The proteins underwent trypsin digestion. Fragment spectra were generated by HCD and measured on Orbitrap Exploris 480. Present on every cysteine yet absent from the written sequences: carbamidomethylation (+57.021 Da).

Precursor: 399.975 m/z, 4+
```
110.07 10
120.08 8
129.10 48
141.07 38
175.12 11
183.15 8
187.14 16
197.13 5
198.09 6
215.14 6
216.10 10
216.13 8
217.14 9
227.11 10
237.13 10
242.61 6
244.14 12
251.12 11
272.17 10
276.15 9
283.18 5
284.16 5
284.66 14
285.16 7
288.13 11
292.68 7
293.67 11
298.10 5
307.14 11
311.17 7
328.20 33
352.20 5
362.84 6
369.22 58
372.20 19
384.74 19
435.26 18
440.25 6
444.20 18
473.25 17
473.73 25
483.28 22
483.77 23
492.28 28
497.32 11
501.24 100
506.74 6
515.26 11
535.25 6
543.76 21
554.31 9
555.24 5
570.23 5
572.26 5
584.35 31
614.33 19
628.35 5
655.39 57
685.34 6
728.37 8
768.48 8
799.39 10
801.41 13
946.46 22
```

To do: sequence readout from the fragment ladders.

Precursor record: m/z 399.975 | charge 4+ | neutral mass 1595.871 Da.

Beginning at water plus a proton (19.018), read the y ions from the C-terminus:
y1 175.12: +156.10 = R
y2 272.17: +97.05 = P
y3 369.22: +97.05 = P
y4 497.32: +128.10 = K
y5 584.35: +87.03 = S
y6 655.39: +71.04 = A
y7 768.48: +113.09 = L/I
Delta (MH+ - last y): 828.40 = residues not identified by this step

With a proton (1.007) as the starting point, the b ladder from the N-terminus reads:
b2 244.14: +243.13 = a gap that may be D + K, or R + S (this step gives no order)
b3 372.20: +128.06 = Q
b4 501.24: +129.04 = E
b5 614.33: +113.09 = L/I
b6 728.37: +114.04 = N

The complement of y 768.48 lies 101.04 from b 728.37: T

The steps fix <243.13>QELNTLASKPPR, where a mass stands for residues that they leave open. Read L as L or I.

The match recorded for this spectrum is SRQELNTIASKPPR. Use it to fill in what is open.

243.13 = SR (calculated 243.133)
Its calculated mass is 1595.874 Da, and the precursor gives 1595.871.

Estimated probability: 99%
Peak labels:
175.12 y1
187.14 internal TI-CO
197.13 internal TI-H2O
198.09 internal NT-H2O
215.14 internal TI
216.10 internal NT
216.13 internal SK
227.11 b2-NH3
242.61 b4-NH3 2+
244.14 b2
251.12 b4 2+
272.17 y2
284.16 y5-NH3 2+
292.68 y5 2+
328.20 y6 2+
352.20 y3-NH3
369.22 y3
372.20 b3
384.74 y7 2+
435.26 y8 2+
473.25 a4
483.28 y9-H2O 2+
483.77 y9-NH3 2+
492.28 y9 2+
497.32 y4
501.24 b4
584.35 y5
614.33 b5
655.39 y6
728.37 b6
768.48 y7